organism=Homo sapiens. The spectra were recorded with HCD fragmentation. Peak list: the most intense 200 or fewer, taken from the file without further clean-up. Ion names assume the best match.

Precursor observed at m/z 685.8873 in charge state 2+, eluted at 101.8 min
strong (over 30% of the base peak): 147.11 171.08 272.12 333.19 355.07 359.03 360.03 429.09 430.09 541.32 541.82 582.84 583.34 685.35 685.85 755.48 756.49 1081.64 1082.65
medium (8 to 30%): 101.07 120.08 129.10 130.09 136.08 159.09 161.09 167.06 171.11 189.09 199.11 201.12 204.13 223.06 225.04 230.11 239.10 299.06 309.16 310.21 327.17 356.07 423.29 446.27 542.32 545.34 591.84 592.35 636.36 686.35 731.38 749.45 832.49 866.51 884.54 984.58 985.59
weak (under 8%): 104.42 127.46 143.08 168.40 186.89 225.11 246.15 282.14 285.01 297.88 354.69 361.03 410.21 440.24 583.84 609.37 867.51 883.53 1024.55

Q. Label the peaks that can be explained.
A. [(147.11, "y1 +K"), (333.19, "y2 +W"), (446.27, "y3 +I"), (545.34, "y4 +V"), (755.48, "y6 +PI"), (883.53, "y7 +Q"), (984.58, "y8 +T"), (1081.64, "y9 +P"), (541.32, "y9++"), (591.84, "y10++ +T"), (189.09, "b2 +TS"), (129.10, "y1-H2O"), (130.09, "y1-NH3"), (866.51, "y7-NH3"), (582.84, "y10-H2O++"), (171.08, "b2-H2O"), (272.12, "b3-H2O"), (161.09, "a2"), (171.11, "int. TP-CO"), (199.11, "int. TP"), (230.11, "int. TQ"), (309.16, "int. PTQ-H2O"), (310.21, "int. PIV"), (327.17, "int. PTQ"), (423.29, "int. PIVI"), (609.37, "int. PIVIW"), (101.07, "imm(Q)"), (159.09, "imm(W)"), (541.82, "y9++ 13C"), (542.32, "y9++ 13C2"), (583.34, "y10-H2O++ 13C"), (583.84, "y10-H2O++ 13C2"), (592.35, "y10++ 13C"), (756.49, "y6 13C"), (867.51, "y7-NH3 13C"), (1082.65, "y9 13C")]

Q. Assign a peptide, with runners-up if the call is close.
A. TSTPTQPIVIWK, very strong